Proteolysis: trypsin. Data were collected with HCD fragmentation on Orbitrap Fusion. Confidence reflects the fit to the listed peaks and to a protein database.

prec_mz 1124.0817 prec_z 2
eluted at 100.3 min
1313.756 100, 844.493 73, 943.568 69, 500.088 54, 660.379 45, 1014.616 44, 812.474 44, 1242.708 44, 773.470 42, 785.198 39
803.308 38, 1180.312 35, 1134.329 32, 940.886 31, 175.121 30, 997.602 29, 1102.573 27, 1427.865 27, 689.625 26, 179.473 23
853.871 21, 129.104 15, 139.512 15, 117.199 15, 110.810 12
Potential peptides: {"SGETEDTTIADLAVALNTGQIK": "60%", "something unlisted": "40%"}
Assignments: y(1)-H2O = 129.104, y(6) = 660.379, y(7) = 773.470, b(8)-H2O = 803.308, y(8) = 844.493, y(9) = 943.568, y(10) = 1014.616, y(12) = 1242.708, y(13) = 1313.756